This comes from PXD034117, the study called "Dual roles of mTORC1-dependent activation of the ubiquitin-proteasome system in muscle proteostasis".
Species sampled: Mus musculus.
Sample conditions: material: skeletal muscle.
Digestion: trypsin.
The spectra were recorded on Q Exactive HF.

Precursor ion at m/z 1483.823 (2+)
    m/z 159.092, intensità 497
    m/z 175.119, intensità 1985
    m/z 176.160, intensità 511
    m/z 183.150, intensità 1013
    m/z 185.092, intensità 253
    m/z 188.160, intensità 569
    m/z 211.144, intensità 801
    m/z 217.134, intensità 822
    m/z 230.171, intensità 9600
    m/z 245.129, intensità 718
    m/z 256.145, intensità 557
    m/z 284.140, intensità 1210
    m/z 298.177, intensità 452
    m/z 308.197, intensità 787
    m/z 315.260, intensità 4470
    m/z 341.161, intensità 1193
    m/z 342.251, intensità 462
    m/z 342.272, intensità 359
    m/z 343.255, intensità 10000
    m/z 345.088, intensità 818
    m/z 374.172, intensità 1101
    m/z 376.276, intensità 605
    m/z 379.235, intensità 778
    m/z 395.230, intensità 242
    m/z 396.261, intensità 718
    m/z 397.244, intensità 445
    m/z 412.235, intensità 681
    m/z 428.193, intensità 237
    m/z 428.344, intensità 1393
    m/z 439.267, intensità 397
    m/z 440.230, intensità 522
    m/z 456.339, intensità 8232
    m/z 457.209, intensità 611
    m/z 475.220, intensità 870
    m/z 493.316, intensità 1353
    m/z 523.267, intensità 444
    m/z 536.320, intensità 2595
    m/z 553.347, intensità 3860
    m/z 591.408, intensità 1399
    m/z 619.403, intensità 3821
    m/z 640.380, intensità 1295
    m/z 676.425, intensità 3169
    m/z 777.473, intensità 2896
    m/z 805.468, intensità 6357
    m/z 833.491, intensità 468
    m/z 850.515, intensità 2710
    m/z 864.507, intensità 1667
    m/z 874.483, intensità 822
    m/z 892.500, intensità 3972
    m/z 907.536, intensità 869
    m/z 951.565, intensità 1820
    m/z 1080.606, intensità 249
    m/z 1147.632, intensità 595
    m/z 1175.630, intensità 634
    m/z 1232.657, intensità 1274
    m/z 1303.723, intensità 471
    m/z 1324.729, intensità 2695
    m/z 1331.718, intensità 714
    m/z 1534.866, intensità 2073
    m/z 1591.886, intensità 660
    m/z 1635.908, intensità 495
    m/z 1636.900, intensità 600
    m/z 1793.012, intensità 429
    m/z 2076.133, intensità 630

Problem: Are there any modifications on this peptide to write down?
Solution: Yes, the peptide has a TMT 6/10/11-plex tag on the N-terminus.

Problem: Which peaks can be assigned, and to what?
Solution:
mz,ion
175.12,y1
553.35,y5
640.38,y6
850.52,y8
951.57,y9
1080.61,y10
1324.73,y12
1534.87,y14
1635.91,y15
343.26,b1
456.34,b2
619.40,b3
676.43,b4
805.47,b5
892.50,b6
1175.63,b8
1232.66,b9
1331.72,b10
439.27,y4-NH3
536.32,y5-NH3
833.49,y8-NH3
874.48,b6-H2O
315.26,a1
428.34,a2
591.41,a3
777.47,a5
864.51,a6
1147.63,a8
1303.72,a10
183.15,internal-PI-CO
185.09,internal-SP
211.14,internal-PI
217.13,internal-PF-CO
245.13,internal-PF
256.15,internal-PW-CO
284.14,internal-PW
298.18,internal-VTP
308.20,internal-PIP
341.16,internal-PWG
374.17,internal-PFE
379.24,internal-PPIA
395.23,internal-PLSP
428.19,internal-SPWG
440.23,internal-PWGV
475.22,internal-PFET
159.09,imm(W)
230.17,intact tag
1636.90,y15 isotope

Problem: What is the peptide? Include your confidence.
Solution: [+229.1629]-LLYGESPWGVTPIPFETPLSPPIAR
Confidence in the match: confident

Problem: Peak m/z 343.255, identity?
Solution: The signal at m/z 343.255 corresponds to b1, namely the first residue (L), charge 1+.